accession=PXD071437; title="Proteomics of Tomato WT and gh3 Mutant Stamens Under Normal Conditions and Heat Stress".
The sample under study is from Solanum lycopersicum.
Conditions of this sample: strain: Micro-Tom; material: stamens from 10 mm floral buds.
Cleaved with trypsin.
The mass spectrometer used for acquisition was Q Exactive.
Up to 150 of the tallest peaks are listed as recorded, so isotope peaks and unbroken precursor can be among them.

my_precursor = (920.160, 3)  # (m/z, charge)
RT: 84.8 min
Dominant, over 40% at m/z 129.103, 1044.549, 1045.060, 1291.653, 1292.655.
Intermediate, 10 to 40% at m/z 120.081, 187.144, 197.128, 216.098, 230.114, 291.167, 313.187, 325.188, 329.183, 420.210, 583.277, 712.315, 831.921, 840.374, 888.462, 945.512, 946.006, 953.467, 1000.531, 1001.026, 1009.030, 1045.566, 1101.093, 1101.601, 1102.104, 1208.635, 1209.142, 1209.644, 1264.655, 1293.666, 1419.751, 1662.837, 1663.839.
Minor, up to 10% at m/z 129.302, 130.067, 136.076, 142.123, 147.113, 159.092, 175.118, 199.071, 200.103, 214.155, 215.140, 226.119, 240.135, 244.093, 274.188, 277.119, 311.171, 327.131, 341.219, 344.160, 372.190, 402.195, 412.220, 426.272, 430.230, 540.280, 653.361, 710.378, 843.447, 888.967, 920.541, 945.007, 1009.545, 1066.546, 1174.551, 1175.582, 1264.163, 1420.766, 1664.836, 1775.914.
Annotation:
129.103  y1-H2O
136.076  Imm-Y
147.113  y1
187.144  a2
197.128  b2-H2O
200.103  int(AQ)
215.140  b2
216.098  int(QS)
226.119  int(PQ)
230.114  int(TQ)
244.093  int(NE)
291.167  y3
311.171  int(SQL-H2O)
313.187  int(QLA)
325.188  b3-H2O
329.183  int(SQL)
341.219  int(LIN)
372.190  int(NEK)
402.195  y4-H2O
412.220  b4-H2O
420.210  y4
426.272  int(LAQL)
430.230  b4
540.280  b5-H2O
583.277  y5
653.361  b6-H2O
710.378  y12++
712.315  y6
831.921  y14++
840.374  y7
888.462  y15++
888.967  y15++ M+1
945.007  y16++
945.512  y16++ M+1
946.006  y16++ M+2
953.467  y8
1009.030  y17++
1044.549  y18++
1045.060  y18++ M+1
1045.566  y18++ M+2
1066.546  y9
1101.093  y19++
1101.601  y19++ M+1
1102.104  y19++ M+2
1208.635  y21++
1209.142  y21++ M+1
1209.644  y21++ M+2
1264.163  y22-NH3++
1264.655  y22-NH3++ M+1
1291.653  y11
1292.655  y11 M+1
1293.666  y11 M+2
1419.751  y12
1420.766  y12 M+1
1662.837  y14
1663.839  y14 M+1
1664.836  y14 M+2
1775.914  y15
Best hit: LTQSQLAQLINEKPQIIQEYESGK
Confidence: 99%
Next best: none
Calculated mass: 2757.4549 Da | Matched intensity: 86% | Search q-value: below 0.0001 | Residues the ladder does not order: L1-T2, N11-E12, P14-Q15, S22-G23